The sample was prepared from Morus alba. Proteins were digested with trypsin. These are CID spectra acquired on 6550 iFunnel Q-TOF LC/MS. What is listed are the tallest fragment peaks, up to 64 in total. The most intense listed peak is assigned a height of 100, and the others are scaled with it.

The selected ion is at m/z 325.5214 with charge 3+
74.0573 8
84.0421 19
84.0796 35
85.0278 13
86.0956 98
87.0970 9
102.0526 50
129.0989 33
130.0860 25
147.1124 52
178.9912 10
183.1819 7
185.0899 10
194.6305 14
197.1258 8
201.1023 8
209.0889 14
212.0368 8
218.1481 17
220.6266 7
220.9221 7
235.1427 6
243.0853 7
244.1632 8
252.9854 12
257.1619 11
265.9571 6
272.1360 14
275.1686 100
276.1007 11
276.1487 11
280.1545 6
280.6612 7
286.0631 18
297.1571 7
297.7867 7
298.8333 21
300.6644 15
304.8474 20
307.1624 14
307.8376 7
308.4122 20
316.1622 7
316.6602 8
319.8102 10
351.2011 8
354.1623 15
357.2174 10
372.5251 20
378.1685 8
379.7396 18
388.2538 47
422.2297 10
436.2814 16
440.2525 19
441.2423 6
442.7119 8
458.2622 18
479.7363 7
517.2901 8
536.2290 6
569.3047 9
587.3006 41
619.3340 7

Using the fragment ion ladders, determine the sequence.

The neutral mass calculated from the precursor m/z 325.5214 and charge 3+ is 973.542 Da.

Here is the y series, read from the C-terminus and starting from water plus a proton (19.018):
y1 147.1124: +128.0946 = K
y2 218.1481: +71.0357 = A
y3 275.1686: +57.0205 = G
y4 388.2538: +113.0852 = L/I
y5 517.2901: +129.0363 = E
Final y -> MH+: 457.26 = a gap (residues unknown)

From a start of one proton (1.007), the b ions read from the N-terminal end:
b 357.2174: +356.2101 = a gap (residues unknown)
b 458.2622: +101.0448 = T
b 587.3006: +129.0384 = E

Combined: <gap 356.2101>TELGAK. These steps give only the mass of each gap. Each L may be isoleucine.

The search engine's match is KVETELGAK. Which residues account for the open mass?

Gap 356.2101 -> KVE (356.206)
The peptide's calculated mass is 973.544 Da.

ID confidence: 0.99
Fragment ions: 84.0796 is immonium K-17; 86.0956 is immonium L/I; 130.0860 is y1-17; 147.1124 is y1; 194.6305 is y4^2; 218.1481 is y2; 220.6266 is b4-18^2; 257.1619 is y3-18; 275.1686 is y3; 357.2174 is b3; 388.2538 is y4; 440.2525 is b4-18; 441.2423 is b4-17; 458.2622 is b4; 517.2901 is y5; 587.3006 is b5